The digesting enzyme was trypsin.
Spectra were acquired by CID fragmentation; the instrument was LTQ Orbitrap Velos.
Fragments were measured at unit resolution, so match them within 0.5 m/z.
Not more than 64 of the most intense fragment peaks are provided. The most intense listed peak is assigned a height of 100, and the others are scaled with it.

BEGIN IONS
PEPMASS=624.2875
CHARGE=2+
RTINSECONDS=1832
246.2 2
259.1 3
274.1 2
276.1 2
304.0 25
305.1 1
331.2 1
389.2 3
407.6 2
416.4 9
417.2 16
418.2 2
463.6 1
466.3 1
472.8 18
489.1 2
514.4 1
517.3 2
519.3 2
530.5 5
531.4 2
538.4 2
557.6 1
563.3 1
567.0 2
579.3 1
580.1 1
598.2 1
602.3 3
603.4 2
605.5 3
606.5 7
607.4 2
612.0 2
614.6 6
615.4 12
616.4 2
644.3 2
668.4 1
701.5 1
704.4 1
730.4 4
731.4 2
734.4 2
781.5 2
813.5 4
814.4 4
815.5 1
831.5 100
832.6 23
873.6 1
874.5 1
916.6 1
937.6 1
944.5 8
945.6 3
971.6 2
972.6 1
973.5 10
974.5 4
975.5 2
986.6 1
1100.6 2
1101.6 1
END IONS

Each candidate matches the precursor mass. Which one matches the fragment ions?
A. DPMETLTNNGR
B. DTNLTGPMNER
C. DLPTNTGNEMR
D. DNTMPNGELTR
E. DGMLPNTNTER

Which one? E, DGMLPNTNTER. The matched b and y ions number 2 for A, 6 for B, 4 for C, 6 for D and 11 for E.

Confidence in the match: 95%
Peak assignments:
* 304.0 = b3+
* 389.2 = a4+
* 416.4 = y7++
* 417.2 = b4+
* 418.2 = b4+ isotope
* 472.8 = y8++
* 602.3 = y5-H2O+
* 603.4 = y5-H2O+ isotope
* 615.4 = parent-H2O++
* 813.5 = y7-H2O+
* 814.4 = y7-NH3+
* 815.5 = y7-NH3+ isotope
* 831.5 = y7+
* 832.6 = y7+ isotope
* 944.5 = y8+ or b9+